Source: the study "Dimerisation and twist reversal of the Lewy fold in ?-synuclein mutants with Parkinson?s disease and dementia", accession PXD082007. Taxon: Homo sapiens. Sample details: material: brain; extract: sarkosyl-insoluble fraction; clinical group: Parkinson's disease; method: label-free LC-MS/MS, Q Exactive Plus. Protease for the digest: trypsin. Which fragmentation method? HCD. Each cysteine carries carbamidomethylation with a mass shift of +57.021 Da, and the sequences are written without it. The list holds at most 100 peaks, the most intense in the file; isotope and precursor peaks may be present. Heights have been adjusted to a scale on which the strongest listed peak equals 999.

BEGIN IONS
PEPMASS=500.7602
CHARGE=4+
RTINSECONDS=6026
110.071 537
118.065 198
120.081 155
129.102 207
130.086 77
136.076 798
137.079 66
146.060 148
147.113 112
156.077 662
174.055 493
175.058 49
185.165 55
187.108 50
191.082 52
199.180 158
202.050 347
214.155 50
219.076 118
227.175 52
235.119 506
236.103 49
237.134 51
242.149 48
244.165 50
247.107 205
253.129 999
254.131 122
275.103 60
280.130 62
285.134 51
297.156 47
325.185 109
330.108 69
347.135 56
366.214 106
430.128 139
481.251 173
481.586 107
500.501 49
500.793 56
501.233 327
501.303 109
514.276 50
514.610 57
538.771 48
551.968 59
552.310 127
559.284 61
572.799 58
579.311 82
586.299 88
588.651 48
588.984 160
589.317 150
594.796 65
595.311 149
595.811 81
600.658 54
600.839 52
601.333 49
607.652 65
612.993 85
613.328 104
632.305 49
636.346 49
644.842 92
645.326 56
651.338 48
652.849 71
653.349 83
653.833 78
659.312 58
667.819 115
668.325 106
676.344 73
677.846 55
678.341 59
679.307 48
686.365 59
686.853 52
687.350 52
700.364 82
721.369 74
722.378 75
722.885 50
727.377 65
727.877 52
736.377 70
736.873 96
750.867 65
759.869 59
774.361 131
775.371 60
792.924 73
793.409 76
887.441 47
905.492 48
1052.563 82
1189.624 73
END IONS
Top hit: W[Dioxidation]QIVHFHRSGAPSVLPH
Conf.: 0.90
PTMs: dioxidation on W1
Chemical formula: C92H134N28O23
Monoisotopic mass: 1999.0177 Da
Error: -3.0 ppm
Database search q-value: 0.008
From protein: Calcium/calmodulin-dependent protein kinase type II subunit alpha (CAMK2A, Q9UQM7)
Order not fixed by the main ion series: W1-Q2, H7-A11, S13-V14
Peak annotations:
y1 156.077
y2 253.129
y3 366.214
y5 552.310
y6 2+ 325.185
y11 2+ 579.311
y12 2+ 652.849
y13 2+ 721.369
y13 3+ 481.251
y14 3+ 514.276
y15 3+ 551.968
b2 347.135
b4 559.284
b11 2+ 676.344
y2-H2O 235.119
b2-NH3 330.108
b5-H2O 678.341
b5-NH3 679.307
b10-NH3 2+ 632.305
b11-NH3 2+ 667.819
b13-NH3 2+ 759.869
a1 191.082
Imm-H 110.071
Imm-F 120.081
y2 isotope 254.131
y13 3+ isotope 481.586
y14 3+ isotope 514.610
y12 2+ isotope 653.349
b11-NH3 2+ isotope 668.325